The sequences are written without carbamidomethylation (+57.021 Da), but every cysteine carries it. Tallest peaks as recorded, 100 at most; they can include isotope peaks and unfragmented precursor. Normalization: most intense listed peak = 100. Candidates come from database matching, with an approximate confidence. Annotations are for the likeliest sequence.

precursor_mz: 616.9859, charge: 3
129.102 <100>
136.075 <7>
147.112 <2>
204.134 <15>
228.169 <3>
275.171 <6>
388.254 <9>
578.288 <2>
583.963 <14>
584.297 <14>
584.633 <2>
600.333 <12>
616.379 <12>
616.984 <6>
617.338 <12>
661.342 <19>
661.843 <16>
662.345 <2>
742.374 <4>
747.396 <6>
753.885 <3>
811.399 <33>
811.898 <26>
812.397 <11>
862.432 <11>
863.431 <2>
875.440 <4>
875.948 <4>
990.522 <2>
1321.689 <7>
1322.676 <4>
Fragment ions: 147.112 [y(1) +K]; 204.134 [y(2) +G]; 275.171 [y(3) +A]; 388.254 [y(4) +L]; 600.333 [y(6) +PD]; 747.396 [y(7) +F]; 862.432 [y(8) +D]; 990.522 [y(9) +K]; 1321.689 [y(12) +PAY]; 661.342 [y(12)++]; 753.885 [y(14)++ +GQ]; 811.399 [y(15)++ +D]; 875.440 [y(16)++ +K]; 583.963 [y(16)+++]; 228.169 [b(2) +VK]; 129.102 [y(1)-H2O]; 616.984 [p+++]; 136.075 [imm. Y]; 584.297 [y(16)+++ isotope]; 584.633 [y(16)+++ 2nd isotope]; 661.843 [y(12)++ isotope]; 662.345 [y(12)++ 2nd isotope]; 811.898 [y(15)++ isotope]; 812.397 [y(15)++ 2nd isotope]; 863.431 [y(8) isotope]; 875.948 [y(16)++ isotope]
Call: VKDGQPAYKDFPDLAGK (very high)
Chemical formula: C84H129N21O26; Calculated monoisotopic mass: 1847.9418 Da; Measured neutral mass: 1847.936 Da

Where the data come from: Organism of origin: Pseudomonas putida KT2440. Enzyme used for proteolysis: trypsin. Instrument | LTQ Orbitrap XL.